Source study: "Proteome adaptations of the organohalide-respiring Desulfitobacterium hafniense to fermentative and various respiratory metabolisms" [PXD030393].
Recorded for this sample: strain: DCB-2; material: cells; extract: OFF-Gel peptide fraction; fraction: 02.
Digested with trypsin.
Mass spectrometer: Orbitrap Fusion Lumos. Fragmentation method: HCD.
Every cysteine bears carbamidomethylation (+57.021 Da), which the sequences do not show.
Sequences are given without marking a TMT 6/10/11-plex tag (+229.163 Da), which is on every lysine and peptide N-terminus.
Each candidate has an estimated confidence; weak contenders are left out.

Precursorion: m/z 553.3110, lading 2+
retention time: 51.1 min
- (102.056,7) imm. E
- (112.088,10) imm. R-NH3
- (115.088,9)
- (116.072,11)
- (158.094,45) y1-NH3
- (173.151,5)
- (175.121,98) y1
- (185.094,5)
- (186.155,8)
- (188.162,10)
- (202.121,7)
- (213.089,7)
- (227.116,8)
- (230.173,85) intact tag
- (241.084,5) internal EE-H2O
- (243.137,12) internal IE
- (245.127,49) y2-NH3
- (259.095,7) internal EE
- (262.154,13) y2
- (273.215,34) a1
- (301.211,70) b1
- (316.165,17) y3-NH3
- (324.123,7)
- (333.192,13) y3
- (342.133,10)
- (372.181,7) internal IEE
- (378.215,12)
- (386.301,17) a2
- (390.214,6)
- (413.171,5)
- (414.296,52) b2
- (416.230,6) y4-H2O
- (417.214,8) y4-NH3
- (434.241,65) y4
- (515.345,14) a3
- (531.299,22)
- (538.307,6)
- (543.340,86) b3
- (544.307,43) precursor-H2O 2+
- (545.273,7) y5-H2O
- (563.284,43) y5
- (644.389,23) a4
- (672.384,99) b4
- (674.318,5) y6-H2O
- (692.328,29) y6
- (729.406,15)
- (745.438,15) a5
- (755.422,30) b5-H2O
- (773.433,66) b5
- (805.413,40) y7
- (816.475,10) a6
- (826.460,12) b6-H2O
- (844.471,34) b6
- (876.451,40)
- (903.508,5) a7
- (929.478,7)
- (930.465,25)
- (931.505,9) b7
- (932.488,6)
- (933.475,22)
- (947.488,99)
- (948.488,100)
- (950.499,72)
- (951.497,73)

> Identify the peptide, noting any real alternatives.
AIEETASR
Est. probability: 99%